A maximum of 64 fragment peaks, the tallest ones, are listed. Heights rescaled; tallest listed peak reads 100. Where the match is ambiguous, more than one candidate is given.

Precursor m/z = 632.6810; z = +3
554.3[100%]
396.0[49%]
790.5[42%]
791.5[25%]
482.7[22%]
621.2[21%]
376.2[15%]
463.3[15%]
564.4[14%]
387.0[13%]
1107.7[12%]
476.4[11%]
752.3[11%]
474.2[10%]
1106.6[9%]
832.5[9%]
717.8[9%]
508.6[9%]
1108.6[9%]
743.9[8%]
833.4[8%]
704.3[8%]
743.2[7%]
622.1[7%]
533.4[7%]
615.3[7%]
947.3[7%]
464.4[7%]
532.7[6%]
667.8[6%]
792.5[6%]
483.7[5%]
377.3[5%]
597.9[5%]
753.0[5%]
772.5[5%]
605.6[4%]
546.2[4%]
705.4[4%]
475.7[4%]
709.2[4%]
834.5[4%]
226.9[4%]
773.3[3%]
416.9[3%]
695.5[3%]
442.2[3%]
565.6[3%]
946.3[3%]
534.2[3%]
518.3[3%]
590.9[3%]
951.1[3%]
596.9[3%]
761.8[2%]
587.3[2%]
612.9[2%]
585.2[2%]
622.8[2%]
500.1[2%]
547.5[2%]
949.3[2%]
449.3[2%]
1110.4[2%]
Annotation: [(376.2, "y1"), (463.3, "y2"), (564.4, "y3"), (790.5, "y5"), (396.0, "y5++"), (475.7, "y6++"), (532.7, "y7++"), (596.9, "y8++"), (832.5, "b5"), (474.2, "b6++"), (1106.6, "b7"), (554.3, "b7++"), (717.8, "b10++"), (772.5, "y5-H2O"), (377.3, "y1 isotope"), (565.6, "y3 isotope"), (791.5, "y5 isotope")]
Matches: {"[TMT6plex]-VIYVQNC[Carbamidomethyl]PETSK[TMT6plex]": "almost certain"}
Theoretical neutral mass: 1895.0228 Da | Precursor mass error: -0.9 ppm | Share of listed intensity explained: 54% | Cleavages seen: 7 of 11 | Observed mass: 1895.021 Da | Stretches of unproven order: V1-V4, P8-E9

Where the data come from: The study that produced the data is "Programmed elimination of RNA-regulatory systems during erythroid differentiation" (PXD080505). The study covers Homo sapiens and Mus musculus. For digestion, trypsin was used. Acquired with CID fragmentation. Fragments were measured at unit resolution, so match them within 0.5 m/z.